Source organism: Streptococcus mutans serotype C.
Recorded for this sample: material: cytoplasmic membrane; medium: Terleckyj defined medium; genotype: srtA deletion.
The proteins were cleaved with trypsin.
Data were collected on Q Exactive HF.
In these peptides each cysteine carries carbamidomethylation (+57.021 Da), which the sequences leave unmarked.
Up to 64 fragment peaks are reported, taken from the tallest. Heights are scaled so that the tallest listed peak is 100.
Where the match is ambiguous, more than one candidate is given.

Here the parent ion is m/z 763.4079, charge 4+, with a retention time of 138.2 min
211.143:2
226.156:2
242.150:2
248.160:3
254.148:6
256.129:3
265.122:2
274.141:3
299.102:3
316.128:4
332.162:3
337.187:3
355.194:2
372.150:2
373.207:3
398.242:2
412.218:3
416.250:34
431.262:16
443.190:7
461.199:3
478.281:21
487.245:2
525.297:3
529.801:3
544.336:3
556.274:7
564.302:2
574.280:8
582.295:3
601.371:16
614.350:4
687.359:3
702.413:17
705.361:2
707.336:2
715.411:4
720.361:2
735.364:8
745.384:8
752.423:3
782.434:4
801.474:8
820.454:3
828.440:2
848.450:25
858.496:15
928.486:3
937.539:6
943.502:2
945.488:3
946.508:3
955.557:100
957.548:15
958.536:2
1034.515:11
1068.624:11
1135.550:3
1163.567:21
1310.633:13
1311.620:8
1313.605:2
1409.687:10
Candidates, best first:
  KVGADTYIWEFVSGSSAALLPGVTGIGGLGK [fairly high, 90%]
Modified residues: none; Formula: C140H220N34O42; Precursor error: -3.3 ppm; Bonds covered: 14 of 30; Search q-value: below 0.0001; Protein match: Lipoprotein (IGS65_005410, A0AAX1K101); Protein positions: 141-171; Observed mass: 3049.602 Da
Fragment assignments: 211.143 [b2-NH3+] | 254.148 [internal-PGV] | 316.128 [internal-WE] | 355.194 [internal-PGVT] | 412.218 [internal-PGVTG] | 431.262 [y5+] | 478.281 [y11++] | 544.336 [y6+] | 582.295 [b10++] | 601.371 [y7+] | 702.413 [y8+] | 705.361 [b12++] | 735.364 [b7+] | 801.474 [y9+] | 820.454 [a8+] | 848.450 [b8+] | 858.496 [y10+] | 937.539 [y11-H2O+] | 955.557 [y11+] | 1034.515 [b9+] | 1068.624 [y12+] | 1163.567 [b10+] | 1310.633 [b11+] | 1409.687 [b12+]